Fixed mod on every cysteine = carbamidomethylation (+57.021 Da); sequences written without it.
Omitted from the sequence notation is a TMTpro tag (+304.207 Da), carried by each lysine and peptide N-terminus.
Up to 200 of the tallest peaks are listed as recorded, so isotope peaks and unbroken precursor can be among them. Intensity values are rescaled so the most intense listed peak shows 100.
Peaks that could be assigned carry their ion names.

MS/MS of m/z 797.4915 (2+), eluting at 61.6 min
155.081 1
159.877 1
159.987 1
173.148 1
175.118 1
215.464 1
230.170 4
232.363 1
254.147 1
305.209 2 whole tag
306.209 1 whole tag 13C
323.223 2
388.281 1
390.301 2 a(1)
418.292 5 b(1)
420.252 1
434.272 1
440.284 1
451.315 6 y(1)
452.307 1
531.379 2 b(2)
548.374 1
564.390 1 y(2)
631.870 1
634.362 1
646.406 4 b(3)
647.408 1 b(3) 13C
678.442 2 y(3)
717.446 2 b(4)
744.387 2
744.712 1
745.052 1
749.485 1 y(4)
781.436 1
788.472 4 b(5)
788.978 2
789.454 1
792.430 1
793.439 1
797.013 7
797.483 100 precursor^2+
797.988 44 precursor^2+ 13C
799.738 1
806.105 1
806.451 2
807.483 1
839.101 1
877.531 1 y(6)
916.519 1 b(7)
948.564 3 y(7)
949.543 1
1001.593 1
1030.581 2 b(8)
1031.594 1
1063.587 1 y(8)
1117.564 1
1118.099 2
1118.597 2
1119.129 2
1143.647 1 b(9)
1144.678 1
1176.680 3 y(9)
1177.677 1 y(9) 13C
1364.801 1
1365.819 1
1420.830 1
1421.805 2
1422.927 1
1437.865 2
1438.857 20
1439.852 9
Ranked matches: {"ILDAAGANLK": "probable, 85%", "LLDAAGANLK": "outside chance, 10%"}
I/L variants: identical fragment masses.
Monoisotopic mass: 1592.9747 Da | Bonds covered: 9 of 9 | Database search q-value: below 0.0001 | Stretches of unproven order: none

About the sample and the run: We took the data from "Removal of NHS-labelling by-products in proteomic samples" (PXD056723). Species in the dataset: Homo sapiens and Bos taurus. Recorded for this sample: strain: Expi293; material: cell line tryptic peptides; treatment: Tris quench. Proteolytic enzyme: trypsin. Setup: Orbitrap Ascend, HCD.